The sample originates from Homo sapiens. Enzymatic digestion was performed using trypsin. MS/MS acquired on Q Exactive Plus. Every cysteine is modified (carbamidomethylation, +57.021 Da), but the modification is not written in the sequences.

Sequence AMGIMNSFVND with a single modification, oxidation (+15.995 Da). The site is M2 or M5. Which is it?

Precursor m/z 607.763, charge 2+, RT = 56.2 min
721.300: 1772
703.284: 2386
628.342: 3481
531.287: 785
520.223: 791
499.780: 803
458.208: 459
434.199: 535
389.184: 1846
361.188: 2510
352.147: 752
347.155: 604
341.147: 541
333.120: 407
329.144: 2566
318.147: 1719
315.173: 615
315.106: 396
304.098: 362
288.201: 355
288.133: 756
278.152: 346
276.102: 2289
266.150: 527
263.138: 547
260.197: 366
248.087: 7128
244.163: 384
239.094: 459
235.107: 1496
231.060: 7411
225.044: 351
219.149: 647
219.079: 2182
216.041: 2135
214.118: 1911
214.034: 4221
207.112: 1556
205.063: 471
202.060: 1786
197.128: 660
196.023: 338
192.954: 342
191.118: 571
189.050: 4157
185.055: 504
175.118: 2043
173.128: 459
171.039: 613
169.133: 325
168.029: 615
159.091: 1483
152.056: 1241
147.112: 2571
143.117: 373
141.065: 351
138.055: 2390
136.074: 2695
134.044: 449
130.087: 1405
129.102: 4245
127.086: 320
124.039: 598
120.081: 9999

Localized to M2: AM(+15.99)GIMNSFVND. Supporting ion data: b2 at 219.079, b3 at 276.102 and b4 at 389.184. Fit: M2, not M5.

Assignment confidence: high
Fragment assignments: y1 = 134.04, y2 = 248.09, y3 = 347.16, b2 = 219.08, b3 = 276.10, b4 = 389.18, b5 = 520.22, b7 = 721.30, y2-17 = 231.06, y3-18 = 329.14, b7-18 = 703.28, a4 = 361.19, internal M(+15.99)GI = 318.15, internal MNS = 333.12, immonium F = 120.08